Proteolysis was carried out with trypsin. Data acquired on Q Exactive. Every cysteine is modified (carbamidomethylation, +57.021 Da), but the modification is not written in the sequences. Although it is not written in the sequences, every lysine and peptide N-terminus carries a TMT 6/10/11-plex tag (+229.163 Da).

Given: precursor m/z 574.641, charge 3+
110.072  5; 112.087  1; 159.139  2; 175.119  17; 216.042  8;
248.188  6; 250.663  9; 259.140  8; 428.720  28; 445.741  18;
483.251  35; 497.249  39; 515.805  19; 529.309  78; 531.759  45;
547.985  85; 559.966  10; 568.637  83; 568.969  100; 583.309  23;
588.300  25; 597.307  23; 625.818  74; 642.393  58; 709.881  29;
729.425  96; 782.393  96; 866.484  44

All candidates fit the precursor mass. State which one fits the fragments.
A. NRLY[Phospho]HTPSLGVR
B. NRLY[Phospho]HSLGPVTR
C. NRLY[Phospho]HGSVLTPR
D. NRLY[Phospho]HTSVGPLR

Result: B, NRLY[Phospho]HSLGPVTR.

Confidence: 99%
Fragment ions:
110.072: H immonium
112.087: R-17 immonium
175.119: y1
216.042: Y(ph) immonium
250.663: b2(2+)
259.140: y2-17
428.720: b4(2+)
497.249: b5(2+)
529.309: y5
531.759: b6-18(2+)
568.637: precursor-18(3+)
568.969: precursor-17(3+)
588.300: b7-18(2+)
597.307: b7(2+)
625.818: b8(2+)
642.393: y6
729.425: y7
866.484: y8